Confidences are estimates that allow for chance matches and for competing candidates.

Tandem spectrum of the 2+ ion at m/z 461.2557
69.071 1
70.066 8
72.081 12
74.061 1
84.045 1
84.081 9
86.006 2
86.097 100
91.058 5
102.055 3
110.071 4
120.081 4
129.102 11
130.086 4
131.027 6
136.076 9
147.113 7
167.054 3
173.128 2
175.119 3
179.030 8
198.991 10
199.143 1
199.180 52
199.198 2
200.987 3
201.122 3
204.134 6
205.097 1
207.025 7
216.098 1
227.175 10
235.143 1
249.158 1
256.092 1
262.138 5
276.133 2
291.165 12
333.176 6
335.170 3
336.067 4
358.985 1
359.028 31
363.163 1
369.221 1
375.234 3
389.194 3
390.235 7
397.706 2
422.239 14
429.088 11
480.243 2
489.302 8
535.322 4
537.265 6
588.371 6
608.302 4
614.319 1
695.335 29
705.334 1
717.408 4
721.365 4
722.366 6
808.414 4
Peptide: IISAGFADK, probability 99%
Molecular formula: C42H68N10O13
Calculated monoisotopic mass: 920.4967 Da
Error: +0.1 ppm
Matched intensity: 54%
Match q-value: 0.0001
Order not fixed by the main ion series: none
Ion assignments: 84.081 -> Imm-K-17, 86.097 -> Imm-L/I, 120.081 -> Imm-F, 129.102 -> y1-18, 130.086 -> y1-17, 147.113 -> y1, 173.128 -> int. IS-28, 199.180 -> a2, 201.122 -> int. IS, 205.097 -> int. GF, 216.098 -> int. SAG, 227.175 -> b2, 262.138 -> y2, 276.133 -> int. AGF, 333.176 -> y3, 363.163 -> int. SAGF, 480.243 -> y4, 537.265 -> y5, 608.302 -> y6, 695.335 -> y7, 808.414 -> y8
Apparently also in the isolation window: GC[Methylthio]EVVVSGK, charge 2, m/z 462.22; its peaks: 204.134 -> y2, 207.025 -> b2, 291.165 -> y3, 336.067 -> b3, 390.235 -> y4, 489.302 -> y5, 588.371 -> y6, 717.408 -> y7

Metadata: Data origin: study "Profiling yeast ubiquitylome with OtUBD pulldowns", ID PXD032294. The sample is from Saccharomyces cerevisiae. Conditions of this sample: material: whole cell lysate, affinity pulldown eluate; medium: YPD; time: mid-exponential phase. Protein digestion was performed with trypsin. Measured on Q Exactive.